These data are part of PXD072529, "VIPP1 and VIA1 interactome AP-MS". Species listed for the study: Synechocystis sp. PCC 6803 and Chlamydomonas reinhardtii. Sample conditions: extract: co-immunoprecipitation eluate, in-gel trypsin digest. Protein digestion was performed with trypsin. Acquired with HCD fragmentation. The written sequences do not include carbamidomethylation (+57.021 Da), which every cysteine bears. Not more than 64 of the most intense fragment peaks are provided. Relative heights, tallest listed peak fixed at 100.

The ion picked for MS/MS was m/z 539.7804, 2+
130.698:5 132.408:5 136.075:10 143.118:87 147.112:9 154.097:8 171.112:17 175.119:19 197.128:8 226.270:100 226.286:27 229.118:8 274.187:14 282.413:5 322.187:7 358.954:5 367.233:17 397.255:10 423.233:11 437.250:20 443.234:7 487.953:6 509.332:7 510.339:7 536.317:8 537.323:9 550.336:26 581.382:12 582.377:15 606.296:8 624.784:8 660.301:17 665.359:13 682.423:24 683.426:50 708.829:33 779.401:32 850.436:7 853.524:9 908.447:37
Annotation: y1 +R at 175.119, y2 +V at 274.187, y3 +Y at 437.250, y4 +L at 550.336, y5 +D at 665.359, y6 +N at 779.401, y7 +E at 908.447, b2 +GL at 171.112, a2 at 143.118, imm. Y at 136.075
Peptide call: GLENDLYVR
Estimated probability: 0.99
Other possibilities: n/a
Formula: C47H75N13O16; Bond coverage: 7 of 8; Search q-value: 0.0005; Neutral mass: 1077.546 Da; Order taken from the database: G1-L2